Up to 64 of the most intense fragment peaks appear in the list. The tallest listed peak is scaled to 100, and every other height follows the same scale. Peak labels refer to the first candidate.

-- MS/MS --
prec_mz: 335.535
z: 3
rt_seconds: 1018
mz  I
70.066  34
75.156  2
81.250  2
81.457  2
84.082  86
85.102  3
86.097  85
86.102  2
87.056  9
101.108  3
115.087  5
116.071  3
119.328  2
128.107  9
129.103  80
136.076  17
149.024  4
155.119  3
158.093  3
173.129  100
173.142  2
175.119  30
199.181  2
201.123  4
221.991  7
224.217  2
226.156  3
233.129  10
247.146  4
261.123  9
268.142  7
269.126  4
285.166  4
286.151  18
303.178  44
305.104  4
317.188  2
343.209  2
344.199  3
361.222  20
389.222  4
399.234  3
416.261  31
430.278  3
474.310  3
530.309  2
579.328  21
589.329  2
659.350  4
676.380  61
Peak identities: 175.119 is y(1), 303.178 is y(2), 416.261 is y(3), 579.328 is y(4), 676.380 is y(5), 201.123 is b(2), 589.329 is b(5), 158.093 is y(1)-NH3, 285.166 is y(2)-H2O, 286.151 is y(2)-NH3, 399.234 is y(3)-NH3, 659.350 is y(5)-NH3, 173.129 is a(2), 226.156 is internal KP, 233.129 is internal PY-CO, 261.123 is internal PY, 389.222 is internal KPY, 70.066 is immonium P, 84.082 is immonium K-NH3, 86.097 is immonium L/I, 101.108 is immonium K, 136.076 is immonium Y
Likeliest peptide: SIKPYLQR
Certainty: confident
Competing matches: none
Modifications: none
Formula: C46H77N13O12
Monoisotopic mass: 1003.5815 Da
Matched intensity: 75%
Bonds covered: 6 of 7
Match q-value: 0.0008
Organism: Sordaria macrospora

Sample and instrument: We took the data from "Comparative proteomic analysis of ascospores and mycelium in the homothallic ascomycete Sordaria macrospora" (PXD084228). The analysed material came from Sordaria macrospora. The sample: genotype: wild type; medium: SWG medium. Digest: trypsin. Acquisition: HCD on Q Exactive HF.